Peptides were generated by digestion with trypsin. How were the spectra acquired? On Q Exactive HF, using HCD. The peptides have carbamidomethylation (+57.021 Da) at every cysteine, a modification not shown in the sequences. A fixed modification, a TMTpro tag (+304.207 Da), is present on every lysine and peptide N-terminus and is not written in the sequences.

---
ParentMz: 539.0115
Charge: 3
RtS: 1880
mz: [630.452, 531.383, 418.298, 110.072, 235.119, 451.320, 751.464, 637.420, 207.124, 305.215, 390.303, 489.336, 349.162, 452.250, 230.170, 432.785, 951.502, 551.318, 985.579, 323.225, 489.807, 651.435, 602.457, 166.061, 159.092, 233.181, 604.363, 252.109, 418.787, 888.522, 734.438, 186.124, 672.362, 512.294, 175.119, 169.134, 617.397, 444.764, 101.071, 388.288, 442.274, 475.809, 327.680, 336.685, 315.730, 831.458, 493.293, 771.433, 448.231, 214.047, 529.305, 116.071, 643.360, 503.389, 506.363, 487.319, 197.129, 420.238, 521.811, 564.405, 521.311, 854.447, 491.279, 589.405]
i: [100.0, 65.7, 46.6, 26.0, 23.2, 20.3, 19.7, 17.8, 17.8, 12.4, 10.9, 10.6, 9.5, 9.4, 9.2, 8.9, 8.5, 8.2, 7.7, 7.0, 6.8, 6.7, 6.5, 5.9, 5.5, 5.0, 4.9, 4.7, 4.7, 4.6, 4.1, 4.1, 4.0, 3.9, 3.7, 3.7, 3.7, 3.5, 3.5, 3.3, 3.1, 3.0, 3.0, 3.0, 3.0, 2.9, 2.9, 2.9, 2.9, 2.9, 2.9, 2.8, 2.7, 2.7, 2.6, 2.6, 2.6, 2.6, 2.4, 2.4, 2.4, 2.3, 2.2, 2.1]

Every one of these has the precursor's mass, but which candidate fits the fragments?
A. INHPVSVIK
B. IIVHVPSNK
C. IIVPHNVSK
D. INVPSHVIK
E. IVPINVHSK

The answer is C, IIVPHNVSK.

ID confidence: 0.99
Matched peaks: {"imm(H)": 110.072, "int(VP-28)": 169.134, "int(VP)": 197.129, "int(PH-28)": 207.124, "int(PH)": 235.119, "int(HN)": 252.109, "intact tag": 305.215, "int(PHN)": 349.162, "a1": 390.303, "b1": 418.298, "b5^2+": 432.785, "y5^2+": 444.764, "int(VPHN)": 448.231, "y1": 451.320, "b6^2+": 489.807, "y6^2+": 493.293, "a2": 503.389, "b2": 531.383, "a3": 602.457, "b3": 630.452, "y3": 637.420, "y4-17": 734.438, "y4": 751.464, "y5": 888.522, "y6": 985.579}